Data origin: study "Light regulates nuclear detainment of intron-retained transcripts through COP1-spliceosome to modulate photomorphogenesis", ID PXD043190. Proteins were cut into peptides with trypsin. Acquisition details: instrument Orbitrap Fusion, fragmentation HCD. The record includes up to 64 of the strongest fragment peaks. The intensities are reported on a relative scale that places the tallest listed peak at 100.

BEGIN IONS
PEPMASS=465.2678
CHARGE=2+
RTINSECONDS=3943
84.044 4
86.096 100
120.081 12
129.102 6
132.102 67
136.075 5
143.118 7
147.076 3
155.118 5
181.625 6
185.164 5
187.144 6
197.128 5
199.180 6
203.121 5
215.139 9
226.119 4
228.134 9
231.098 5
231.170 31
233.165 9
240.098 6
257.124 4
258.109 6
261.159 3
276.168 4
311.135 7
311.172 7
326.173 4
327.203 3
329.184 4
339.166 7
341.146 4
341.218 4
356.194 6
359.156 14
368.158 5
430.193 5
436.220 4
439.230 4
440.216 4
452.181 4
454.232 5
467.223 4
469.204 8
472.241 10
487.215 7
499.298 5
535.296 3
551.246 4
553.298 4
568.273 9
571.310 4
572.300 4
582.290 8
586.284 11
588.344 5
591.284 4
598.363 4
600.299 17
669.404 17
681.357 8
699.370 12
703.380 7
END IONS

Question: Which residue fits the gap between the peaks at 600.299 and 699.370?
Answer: Measured gap 99.071 versus residue mass 99.068: a match to valine (V).

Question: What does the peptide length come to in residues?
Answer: The peptide has 9 residues.

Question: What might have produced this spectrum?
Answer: ITEQAGVVL [98%]

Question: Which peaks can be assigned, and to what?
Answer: 132.102: y1; 231.170: y2; 215.139: b2; 472.241: b4; 600.299: b6; 699.370: b7; 197.128: b2-H2O; 326.173: b3-H2O; 454.232: b4-H2O; 582.290: b6-H2O; 681.357: b7-H2O; 187.144: a2; 572.300: a6; 228.134: int. AGV; 231.098: int. TE; 240.098: int. EQ-H2O; 257.124: int. QAG; 258.109: int. EQ; 327.203: int. AGVV; 341.146: int. TEQ-H2O; 356.194: int. QAGV; 359.156: int. TEQ; 430.193: int. TEQA; 84.044: imm(E-H2O); 86.096: imm(L/I)

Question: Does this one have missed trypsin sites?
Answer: None present.